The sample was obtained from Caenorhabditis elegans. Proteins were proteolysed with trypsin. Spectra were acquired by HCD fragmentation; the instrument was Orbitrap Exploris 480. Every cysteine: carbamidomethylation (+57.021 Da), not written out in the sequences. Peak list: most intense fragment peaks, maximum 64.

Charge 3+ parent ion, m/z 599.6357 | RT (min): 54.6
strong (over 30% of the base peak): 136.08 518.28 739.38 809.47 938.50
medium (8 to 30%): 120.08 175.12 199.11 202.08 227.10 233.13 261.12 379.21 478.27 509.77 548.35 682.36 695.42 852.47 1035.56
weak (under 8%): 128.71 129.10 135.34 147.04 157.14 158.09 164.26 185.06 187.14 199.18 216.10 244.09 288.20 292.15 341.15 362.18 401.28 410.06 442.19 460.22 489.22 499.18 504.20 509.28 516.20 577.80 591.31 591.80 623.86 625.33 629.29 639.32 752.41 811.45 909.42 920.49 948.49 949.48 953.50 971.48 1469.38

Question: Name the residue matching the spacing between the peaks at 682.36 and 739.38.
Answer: For a gap of 57.02, the match is glycine (G), with residue mass 57.02.

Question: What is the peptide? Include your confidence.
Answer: SNANEINTTIGGFVFGR
Estimated probability: 0.99

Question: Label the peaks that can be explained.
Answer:
120.08 → F immonium
158.09 → y1-NH3
175.12 → y1
185.06 → b2-NH3
202.08 → b2
362.18 → y3-NH3
379.21 → y3
478.27 → y4
499.18 → b5-NH3
516.20 → b5
629.29 → b6
682.36 → y6
739.38 → y7
852.47 → y8

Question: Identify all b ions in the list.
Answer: b2, b5 and b6.

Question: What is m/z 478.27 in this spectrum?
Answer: For m/z 478.27, the assignment is y4: the last 4 residues (VFGR), charge 1+.